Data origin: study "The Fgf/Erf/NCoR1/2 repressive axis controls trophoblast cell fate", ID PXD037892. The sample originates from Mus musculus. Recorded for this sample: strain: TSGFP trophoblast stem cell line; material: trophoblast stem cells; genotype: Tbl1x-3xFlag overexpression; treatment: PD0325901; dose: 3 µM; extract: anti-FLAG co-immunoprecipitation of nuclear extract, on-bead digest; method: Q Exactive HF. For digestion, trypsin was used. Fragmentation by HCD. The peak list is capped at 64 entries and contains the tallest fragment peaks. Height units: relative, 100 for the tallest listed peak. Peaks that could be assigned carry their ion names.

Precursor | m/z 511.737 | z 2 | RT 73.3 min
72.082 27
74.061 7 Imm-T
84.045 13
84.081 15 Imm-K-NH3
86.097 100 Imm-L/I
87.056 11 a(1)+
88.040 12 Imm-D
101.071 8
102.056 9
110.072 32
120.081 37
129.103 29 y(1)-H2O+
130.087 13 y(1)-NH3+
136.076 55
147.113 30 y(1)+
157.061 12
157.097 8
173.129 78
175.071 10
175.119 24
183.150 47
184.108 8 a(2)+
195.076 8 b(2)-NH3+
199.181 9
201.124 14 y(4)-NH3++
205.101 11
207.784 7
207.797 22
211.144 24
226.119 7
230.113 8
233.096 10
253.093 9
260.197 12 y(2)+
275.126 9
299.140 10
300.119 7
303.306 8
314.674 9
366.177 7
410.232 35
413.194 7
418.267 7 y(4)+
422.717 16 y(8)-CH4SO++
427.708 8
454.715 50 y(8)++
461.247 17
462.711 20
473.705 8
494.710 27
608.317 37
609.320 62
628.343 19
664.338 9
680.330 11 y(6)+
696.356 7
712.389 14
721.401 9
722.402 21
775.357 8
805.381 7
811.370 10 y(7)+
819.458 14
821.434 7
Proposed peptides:
* NPMDM[Oxidation]GTIK, 0.50
* NPM[Oxidation]DMGTIK, 0.45
Positional isomers that this scan does not fully resolve.
Taxon: Mus musculus; Neutral mass: 1021.459 Da
Likely interfering peptide: SDPLFSAQR [z=2] - 175.12 is y(1)+; 300.12 is b(3)+; 461.25 is y(4)+; 608.32 is y(5)+; 721.40 is y(6)+